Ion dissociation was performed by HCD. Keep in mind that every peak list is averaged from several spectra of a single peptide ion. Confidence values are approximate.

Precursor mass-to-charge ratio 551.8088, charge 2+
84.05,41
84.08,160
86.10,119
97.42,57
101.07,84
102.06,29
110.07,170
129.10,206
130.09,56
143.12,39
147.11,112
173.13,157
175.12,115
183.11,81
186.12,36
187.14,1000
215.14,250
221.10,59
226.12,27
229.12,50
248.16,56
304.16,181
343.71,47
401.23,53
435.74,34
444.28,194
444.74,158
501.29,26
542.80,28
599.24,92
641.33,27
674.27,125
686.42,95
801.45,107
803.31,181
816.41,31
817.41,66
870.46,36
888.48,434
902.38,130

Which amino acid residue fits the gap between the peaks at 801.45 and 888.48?
The gap is 87.03, which matches serine (S), residue mass 87.03.

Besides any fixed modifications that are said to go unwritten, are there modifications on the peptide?
Yes. To be listed: carboxymethylation on K6.

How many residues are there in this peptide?
10 amino acid residues.

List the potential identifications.
TLSNGK(cm)PVTK
ID confidence: firm, 99%

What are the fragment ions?
84.08 (imm. K-NH3), 86.10 (imm. L/I), 129.10 (y1-H2O), 130.09 (y1-NH3), 147.11 (y1), 187.14 (a2), 215.14 (b2), 248.16 (y2), 401.23 (y7(2+)), 435.74 (y8-H2O(2+)), 444.28 (y4), 444.74 (y8(2+)), 501.29 (y9(2+)), 542.80 (precursor-H2O(2+)), 641.33 (b6-H2O), 801.45 (y7), 870.46 (y8-H2O), 888.48 (y8)

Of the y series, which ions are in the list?
y1, y2, y4, y7, y8 and y9.

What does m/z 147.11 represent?
At m/z 147.11: y1, corresponding to the last residue (K), charge 1+.

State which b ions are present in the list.
b2.

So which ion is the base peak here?
m/z 187.14 is due to a2, that is, the first 2 residues (TL), charge 1+, minus CO.